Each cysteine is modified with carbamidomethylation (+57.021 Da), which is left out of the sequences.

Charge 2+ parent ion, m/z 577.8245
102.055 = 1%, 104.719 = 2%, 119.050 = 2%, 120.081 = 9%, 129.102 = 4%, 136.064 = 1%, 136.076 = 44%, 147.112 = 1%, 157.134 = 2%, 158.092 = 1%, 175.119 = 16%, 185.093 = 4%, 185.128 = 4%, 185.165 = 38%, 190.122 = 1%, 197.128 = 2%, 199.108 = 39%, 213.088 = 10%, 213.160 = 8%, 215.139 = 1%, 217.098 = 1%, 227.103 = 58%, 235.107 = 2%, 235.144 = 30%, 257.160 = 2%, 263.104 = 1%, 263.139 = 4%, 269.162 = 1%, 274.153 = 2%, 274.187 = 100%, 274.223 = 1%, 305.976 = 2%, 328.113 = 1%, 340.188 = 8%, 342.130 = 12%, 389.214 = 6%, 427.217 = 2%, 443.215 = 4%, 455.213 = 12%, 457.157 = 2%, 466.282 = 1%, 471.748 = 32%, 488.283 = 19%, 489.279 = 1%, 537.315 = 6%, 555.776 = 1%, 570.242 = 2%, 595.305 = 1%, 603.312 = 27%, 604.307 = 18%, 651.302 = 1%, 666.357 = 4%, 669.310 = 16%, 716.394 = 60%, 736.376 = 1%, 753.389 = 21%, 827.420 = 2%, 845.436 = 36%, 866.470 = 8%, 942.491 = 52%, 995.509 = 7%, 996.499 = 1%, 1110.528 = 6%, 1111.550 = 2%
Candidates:
* LVPEIDVDVR (99%)
Mods: none
Mass error: +0.1 ppm
Intensity explained: 70%
Bond coverage: 8 of 9
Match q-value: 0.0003
Source protein: Nitroreductase-family protein (CD630_11250, Q18AY4)
Position in protein: 39-48
Organism: Clostridioides difficile
Order not fixed by the main ion series: L1-V2
Peak annotations: imm E (102.06), y1-NH3 (158.09), y1 (175.12), a2 (185.17), VP internal (197.13), PE-CO internal (199.11), b2 (213.16), PE internal (227.10), y2-NH3 (257.16), y2 (274.19), PEI internal (340.19), y3 (389.21), IDVD internal (443.22), PEID internal (455.21), y8++ (471.75), y4 (488.28), y5 (603.31), PEIDVD internal (669.31), y6 (716.39), y7-H2O (827.42), y7 (845.44), y8 (942.49)

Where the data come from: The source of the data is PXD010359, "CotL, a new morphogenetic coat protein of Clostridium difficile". Biological source: Clostridioides difficile 630. The sample: strain: 630; material: spores; extract: total spore proteins, urea 8 M. Cleavage enzyme: trypsin. The mass spectrometer used was Q Exactive HF, with HCD as the fragmentation method.